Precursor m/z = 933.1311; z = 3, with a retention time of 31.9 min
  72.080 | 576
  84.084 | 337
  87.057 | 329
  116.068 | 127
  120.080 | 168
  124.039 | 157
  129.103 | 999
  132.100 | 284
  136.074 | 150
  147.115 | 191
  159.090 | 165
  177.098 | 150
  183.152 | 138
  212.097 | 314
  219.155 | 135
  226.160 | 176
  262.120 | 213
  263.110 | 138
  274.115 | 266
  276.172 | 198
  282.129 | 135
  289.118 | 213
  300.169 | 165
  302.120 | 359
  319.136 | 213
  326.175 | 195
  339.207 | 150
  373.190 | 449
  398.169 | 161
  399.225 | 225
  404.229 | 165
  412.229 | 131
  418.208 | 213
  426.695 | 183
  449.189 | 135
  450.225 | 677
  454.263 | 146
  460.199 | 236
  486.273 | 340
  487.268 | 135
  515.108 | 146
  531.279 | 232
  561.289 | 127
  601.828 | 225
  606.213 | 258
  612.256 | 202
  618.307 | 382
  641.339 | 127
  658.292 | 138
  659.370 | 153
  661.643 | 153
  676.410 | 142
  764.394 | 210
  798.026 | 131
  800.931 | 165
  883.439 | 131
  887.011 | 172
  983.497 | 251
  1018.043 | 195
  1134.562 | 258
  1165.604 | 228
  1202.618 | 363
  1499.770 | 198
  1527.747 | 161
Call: VGFNLWDFYKPLDPNNNSLISESK
ID confidence: 90%
Modified residues: none
Formula: C129H189N31O39
Monoisotopic mass: 2796.3759 Da
Error: -1.6 ppm
Bonds covered: 8 of 23
Neutral mass: 2796.371 Da
Marked peaks:
- imm(V), 72.080
- imm(K-17), 84.084
- imm(N), 87.057
- imm(F), 120.080
- a2, 129.103
- imm(Y), 136.074
- y1, 147.115
- imm(W), 159.090
- a3, 276.172
- internal PLD, 326.175
- b4, 418.208
- internal WDF, 449.189
- y4, 450.225
- y9-18(2+), 487.268
- b5, 531.279
- internal FNLW, 561.289
- y11(2+), 601.828
- internal WDFY, 612.256
- y6-17, 659.370
- y6, 676.410
- y14(2+), 764.394
- y17(2+), 983.497
- b20-18(2+), 1165.604
- y11, 1202.618
- y14, 1527.747

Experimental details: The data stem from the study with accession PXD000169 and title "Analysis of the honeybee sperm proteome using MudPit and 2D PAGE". The sample under study is from Apis mellifera. The sample: material: sperm; time: adult male, 2-3 weeks after emergence; method: MudPIT, strong cation exchange then C18, Agilent QTOF. The proteins had been digested by trypsin.